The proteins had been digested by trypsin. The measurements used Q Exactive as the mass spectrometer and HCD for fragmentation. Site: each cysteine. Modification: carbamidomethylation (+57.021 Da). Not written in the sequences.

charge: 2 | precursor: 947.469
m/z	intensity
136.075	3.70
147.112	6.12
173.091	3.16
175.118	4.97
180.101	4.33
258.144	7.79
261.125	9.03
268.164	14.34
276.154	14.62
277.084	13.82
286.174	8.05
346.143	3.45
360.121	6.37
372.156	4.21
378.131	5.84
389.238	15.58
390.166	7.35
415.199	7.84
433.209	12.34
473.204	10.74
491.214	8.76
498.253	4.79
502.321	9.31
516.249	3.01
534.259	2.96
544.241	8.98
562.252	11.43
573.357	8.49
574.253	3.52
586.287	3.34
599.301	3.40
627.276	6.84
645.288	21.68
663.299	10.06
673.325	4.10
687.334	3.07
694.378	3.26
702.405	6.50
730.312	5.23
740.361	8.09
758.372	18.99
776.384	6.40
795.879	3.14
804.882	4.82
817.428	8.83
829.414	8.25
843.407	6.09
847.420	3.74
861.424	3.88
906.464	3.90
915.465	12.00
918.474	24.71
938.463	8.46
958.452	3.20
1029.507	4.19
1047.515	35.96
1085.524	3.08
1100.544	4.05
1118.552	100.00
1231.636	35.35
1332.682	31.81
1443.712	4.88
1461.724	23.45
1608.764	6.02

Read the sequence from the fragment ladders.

The precursor appears at m/z 947.469 with charge 2+; its neutral mass is 1892.923 Da.

Stepping through the y ions from the C-terminus, beginning from water plus a proton (19.018):
y1 147.112: +128.094 = K
y2 276.154: +129.042 = E
y3 389.238: +113.084 = L/I
y4 502.321: +113.083 = L/I
y5 573.357: +71.036 = A
y6 702.405: +129.048 = E
y7 817.428: +115.023 = D
y8 918.474: +101.046 = T
y9 1047.515: +129.041 = E
y10 1118.552: +71.037 = A
y11 1231.636: +113.084 = L/I
y12 1332.682: +101.046 = T
y13 1461.724: +129.042 = E
y14 1608.764: +147.040 = M(+15.99)
From the end of the y ladder to the whole peptide (MH+): 285.17 = a gap that could be V + W

b series, N-terminal end first, starting from the mass of a proton (1.007):
b2 173.091: +172.084 = a gap that could be A + T
b3 286.174: +113.083 = L/I
b4 433.209: +147.035 = M(+15.99)
b5 562.252: +129.043 = E
b6 663.299: +101.047 = T
b7 776.384: +113.085 = L/I
b8 847.420: +71.036 = A

What the steps support is (172.084 Da)LM[Oxidation]ETLAETDEALLEK; they leave the rest open. Read L as L or I.

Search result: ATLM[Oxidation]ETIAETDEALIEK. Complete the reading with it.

172.084 Da is AT, whose residues add up to 172.085.
The peptide's calculated mass is 1892.929 Da.

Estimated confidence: 99%
Annotated peaks: 147.11 is y1, 173.09 is b2, 258.14 is y2-H2O, 261.13 is internal-LM[Oxidation], 268.16 is b3-H2O, 276.15 is y2, 277.08 is internal-M[Oxidation]E, 286.17 is b3, 360.12 is internal-M[Oxidation]ET-H2O, 372.16 is internal-LM[Oxidation]E-H2O, 378.13 is internal-M[Oxidation]ET, 389.24 is y3, 390.17 is internal-LM[Oxidation]E, 415.20 is b4-H2O, 433.21 is b4, 491.21 is internal-TLM[Oxidation]E, 498.25 is b5-CH4SO, 502.32 is y4, 534.26 is a5, 544.24 is b5-H2O, 562.25 is b5, 573.36 is y5, 599.30 is b6-CH4SO, 645.29 is b6-H2O, 663.30 is b6, 702.41 is y6, 758.37 is b7-H2O, 776.38 is b7, 795.88 is y14-H2O++, 804.88 is y14++, 817.43 is y7, 829.41 is b8-H2O, 847.42 is b8, 861.42 is y15++, 915.47 is parent-CH4SO++, 918.47 is y8, 938.46 is parent-H2O++, 958.45 is b9-H2O, 1029.51 is y9-H2O, 1047.52 is y9, 1100.54 is y10-H2O, 1118.55 is y10, 1231.64 is y11, 1332.68 is y12, 1443.71 is y13-H2O, 1461.72 is y13, 1608.76 is y14